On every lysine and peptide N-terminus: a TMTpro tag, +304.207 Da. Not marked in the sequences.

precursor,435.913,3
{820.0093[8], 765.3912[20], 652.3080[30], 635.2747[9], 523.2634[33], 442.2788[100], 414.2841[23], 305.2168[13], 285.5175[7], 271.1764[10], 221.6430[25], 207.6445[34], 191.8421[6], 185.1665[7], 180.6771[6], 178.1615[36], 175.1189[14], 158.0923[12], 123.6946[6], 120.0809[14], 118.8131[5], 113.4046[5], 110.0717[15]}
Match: HVLESGGFR
Estimated probability: 0.99
Theoretical neutral mass: 1304.7162 Da; Bonds covered: 5 of 8; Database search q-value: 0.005; Protein match: Pyrroline-5-carboxylate reductase 1, mitochondrial (PYCR1, P32322); Neutral mass: 1304.717 Da; Residues whose order the peaks leave open: S5-F8
Fragment matches:
175.1189 y1
523.2634 y5
652.3080 y6
765.3912 y7
442.2788 b1
221.6430 b1²⁺
271.1764 b2²⁺
158.0923 y1-NH3
635.2747 y6-NH3
414.2841 a1
110.0717 imm(H)
120.0809 imm(F)
305.2168 whole tag

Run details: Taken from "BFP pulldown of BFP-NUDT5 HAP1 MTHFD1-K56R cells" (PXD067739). Taxonomy: Homo sapiens. The study looks for proteins that interact with NUDT5 by pulling down BFP-tagged NUDT5 from HAP1 cells carrying the MTHFD1 K56R mutation. Cells were grown in full IMDM, IMDM with dialysed FBS, or dialysed medium with adenosine; a catalytically inactive NUDT5 E112Q variant was also tested, and NUDT5 knockout cells served as control. Samples were in duplicate and multiplexed with TMT. Sample details: strain: HAP1; material: cells; genotype: MTHFD1 K56R; extract: BFP pulldown. For digestion, trypsin was used. MS instrument: Orbitrap Fusion Lumos | fragmentation: HCD.